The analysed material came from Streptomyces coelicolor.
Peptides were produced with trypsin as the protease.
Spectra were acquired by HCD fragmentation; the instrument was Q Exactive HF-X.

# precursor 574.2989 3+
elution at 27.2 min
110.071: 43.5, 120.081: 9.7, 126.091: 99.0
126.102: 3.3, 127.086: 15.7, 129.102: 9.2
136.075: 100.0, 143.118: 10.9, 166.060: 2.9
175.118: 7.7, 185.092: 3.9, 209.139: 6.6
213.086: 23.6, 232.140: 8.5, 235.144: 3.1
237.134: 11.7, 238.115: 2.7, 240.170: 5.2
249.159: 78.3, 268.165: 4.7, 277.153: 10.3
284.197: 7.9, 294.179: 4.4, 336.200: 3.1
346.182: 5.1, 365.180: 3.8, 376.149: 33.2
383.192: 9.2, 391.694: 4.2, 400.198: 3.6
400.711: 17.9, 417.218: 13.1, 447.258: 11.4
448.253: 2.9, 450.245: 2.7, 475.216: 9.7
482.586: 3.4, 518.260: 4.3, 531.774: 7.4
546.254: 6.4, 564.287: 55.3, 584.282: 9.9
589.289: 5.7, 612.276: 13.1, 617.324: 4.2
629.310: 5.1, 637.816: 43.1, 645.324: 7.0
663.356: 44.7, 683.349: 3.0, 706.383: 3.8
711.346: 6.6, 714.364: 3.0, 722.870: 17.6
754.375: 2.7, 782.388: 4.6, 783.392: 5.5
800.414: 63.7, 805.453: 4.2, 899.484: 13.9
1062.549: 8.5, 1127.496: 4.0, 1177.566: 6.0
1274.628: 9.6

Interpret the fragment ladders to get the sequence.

The precursor has m/z 574.2989 and charge 3+, which gives a neutral mass of 1719.875 Da.

y series, C-terminal end first, starting from the mass of water plus a proton (19.018):
y1 175.118: +156.100 = R
y2 232.140: +57.022 = G
y3 346.182: +114.042 = N
y4 417.218: +71.036 = A
y5 564.287: +147.069 = F
y6 663.356: +99.069 = V
y7 800.414: +137.058 = H
y8 899.484: +99.070 = V
y9 1062.549: +163.065 = Y
y10 1177.566: +115.017 = D
y11 1274.628: +97.062 = P
From the last y ion up to MH+: 446.25 = a gap (residues unknown)

In the b series, reading runs from the N-terminus and begins at a proton (1.007):
b2 277.153: +276.146 = a gap (could be L/I + Y, in either order)
b ion 447.258: +170.105 = a gap (could be A + V, or G + L/I, in either order)

These singly charged ions give only part of the sequence: <gap 276.146><gap 170.105>PDYVHVFANGR.

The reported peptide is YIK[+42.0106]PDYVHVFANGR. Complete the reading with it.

276.146: YI, 276.147 by calculation
170.105: K[+42.0106], 170.106 by calculation
The whole peptide comes to 1719.873 Da, against 1719.875 measured.

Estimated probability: 0.99
What each peak is:
175.118,y1+
232.140,y2+
346.182,y3+
417.218,y4+
564.287,y5+
663.356,y6+
800.414,y7+
400.711,y7++
899.484,y8+
450.245,y8++
1062.549,y9+
531.774,y9++
1177.566,y10+
589.289,y10++
1274.628,y11+
637.816,y11++
722.870,y12++
277.153,b2+
447.258,b3+
400.198,y4-NH3+
783.392,y7-NH3+
629.310,y11-NH3++
249.159,a2+
185.092,internal PD-CO
209.139,internal VH-CO
213.086,internal PD
237.134,internal VH
240.170,internal K[+42.0106]P-CO
268.165,internal K[+42.0106]P
284.197,internal IK[+42.0106]
336.200,internal VHV
376.149,internal PDY
383.192,internal K[+42.0106]PD
475.216,internal PDYV
546.254,internal K[+42.0106]PDY
612.276,internal PDYVH
711.346,internal PDYVHV
110.071,Imm-H
120.081,Imm-F
126.091,Imm-K(ac)-NH3
136.075,Imm-Y
143.118,Imm-K(ac)